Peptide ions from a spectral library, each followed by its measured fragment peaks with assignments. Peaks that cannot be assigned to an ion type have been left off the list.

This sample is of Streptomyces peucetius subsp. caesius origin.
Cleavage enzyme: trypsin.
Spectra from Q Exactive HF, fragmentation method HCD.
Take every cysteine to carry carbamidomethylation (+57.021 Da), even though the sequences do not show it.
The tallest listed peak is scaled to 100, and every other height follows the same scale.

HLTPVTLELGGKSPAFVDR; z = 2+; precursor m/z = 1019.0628
171.113=3 (int. LG)
175.119=32 (y1)
201.123=4 (int. VT)
215.139=8 (int. LT)
223.156=40 (a2)
251.150=100 (b2)
280.165=5 (int. TPV-H2O)
298.177=6 (int. TPV)
334.187=5 (b3-H2O)
352.199=33 (b3)
399.224=4 (int. TPVT)
540.302=6 (int. PVTLE)
548.315=4 (b5)
704.377=13 (y6)
791.414=16 (y7)
843.467=16 (y16^2)
884.972=5 (y17-H2O^2)
891.485=8 (b8)
893.990=19 (y17^2)
976.529=11 (y9)
1004.570=6 (b9)
1010.041=7 (precursor-H2O^2)
1033.545=32 (y10)
1146.633=24 (y11)
1275.661=18 (y12)
1388.761=13 (y13)
1489.805=16 (y14)
1588.848=4 (y15)
1667.908=4 (y16-H2O)
1685.921=70 (y16)
1768.976=4 (y17-H2O)
1786.976=23 (y17)
Assignment confidence: high, 98%